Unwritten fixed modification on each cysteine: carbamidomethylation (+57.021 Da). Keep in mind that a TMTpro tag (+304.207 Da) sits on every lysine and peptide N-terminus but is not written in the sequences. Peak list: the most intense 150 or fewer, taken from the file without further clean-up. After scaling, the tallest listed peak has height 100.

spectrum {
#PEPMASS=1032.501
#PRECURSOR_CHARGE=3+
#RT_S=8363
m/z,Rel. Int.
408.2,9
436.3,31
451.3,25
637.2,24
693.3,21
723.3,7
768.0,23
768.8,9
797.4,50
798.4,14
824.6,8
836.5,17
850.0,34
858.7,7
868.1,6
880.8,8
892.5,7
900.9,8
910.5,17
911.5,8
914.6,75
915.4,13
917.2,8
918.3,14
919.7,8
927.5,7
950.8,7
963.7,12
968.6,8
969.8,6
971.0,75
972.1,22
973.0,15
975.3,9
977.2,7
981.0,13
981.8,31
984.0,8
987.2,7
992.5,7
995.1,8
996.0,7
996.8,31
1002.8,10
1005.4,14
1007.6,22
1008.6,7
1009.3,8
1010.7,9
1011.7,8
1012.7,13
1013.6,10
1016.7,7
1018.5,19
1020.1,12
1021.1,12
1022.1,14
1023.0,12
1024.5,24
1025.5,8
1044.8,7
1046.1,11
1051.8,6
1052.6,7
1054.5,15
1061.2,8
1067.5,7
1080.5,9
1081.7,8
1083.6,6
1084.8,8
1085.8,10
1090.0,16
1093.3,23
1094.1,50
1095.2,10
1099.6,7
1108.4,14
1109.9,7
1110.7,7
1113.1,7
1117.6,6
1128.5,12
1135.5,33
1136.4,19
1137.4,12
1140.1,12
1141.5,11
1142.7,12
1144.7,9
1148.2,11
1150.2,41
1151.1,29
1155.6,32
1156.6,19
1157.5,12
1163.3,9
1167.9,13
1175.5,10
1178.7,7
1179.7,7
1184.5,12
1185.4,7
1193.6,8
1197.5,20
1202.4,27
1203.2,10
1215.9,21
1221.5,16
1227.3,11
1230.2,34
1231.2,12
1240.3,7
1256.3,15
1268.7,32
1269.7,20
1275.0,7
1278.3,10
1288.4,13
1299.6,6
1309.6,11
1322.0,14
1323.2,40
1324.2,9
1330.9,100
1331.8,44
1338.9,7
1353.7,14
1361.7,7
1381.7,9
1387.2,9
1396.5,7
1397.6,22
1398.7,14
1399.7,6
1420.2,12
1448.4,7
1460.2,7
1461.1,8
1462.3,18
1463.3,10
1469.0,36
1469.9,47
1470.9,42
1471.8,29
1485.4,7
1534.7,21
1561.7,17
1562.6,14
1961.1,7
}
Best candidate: MPCPQGCPESLHELMNLCWK
Conf.: 99%
Mods: only the fixed ones
Calculated mass: 3094.4816 Da
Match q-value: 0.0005
From protein: Tyrosine-protein kinase Yes (YES1, P07947)
Identified fragments:
451.3 y1
637.2 y2
797.4 y3
910.5 y4
1024.5 y5
1155.6 y6
1268.7 y7
1397.6 y8
1534.7 y9
768.0 y9²⁺
824.6 y10²⁺
868.1 y11²⁺
981.0 y13²⁺
1061.2 y14²⁺
1202.4 y17²⁺
1330.9 y19²⁺
436.3 b1
693.3 b3
1135.5 b7
1361.7 b9
1561.7 b11
850.0 b12²⁺
914.6 b13²⁺
971.0 b14²⁺
1150.2 b17²⁺
1230.2 b18²⁺
1323.2 b19²⁺
892.5 y4-H2O
1117.6 b7-H2O
408.2 a1
798.4 y3 M+1
911.5 y4 M+1
1025.5 y5 M+1
1136.4 b7 M+1
1156.6 y6 M+1
1269.7 y7 M+1
1398.7 y8 M+1
1562.6 b11 M+1

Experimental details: The material is from Homo sapiens. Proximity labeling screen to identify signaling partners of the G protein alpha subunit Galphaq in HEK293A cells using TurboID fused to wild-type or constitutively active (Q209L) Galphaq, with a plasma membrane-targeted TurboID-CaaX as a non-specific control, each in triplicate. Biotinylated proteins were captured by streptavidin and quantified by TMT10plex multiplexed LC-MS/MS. Sample conditions: strain: HEK293A; material: cells; extract: streptavidin pulldown of biotinylated proteins; multiplexed conditions: Galphaq(Q209L)-TurboID, Galphaq(wild type)-TurboID, TurboID-CaaX control. Proteins were digested with trypsin. Recorded with CID fragmentation (instrument: Orbitrap Fusion). Expect fragment mass errors of up to 0.5 m/z.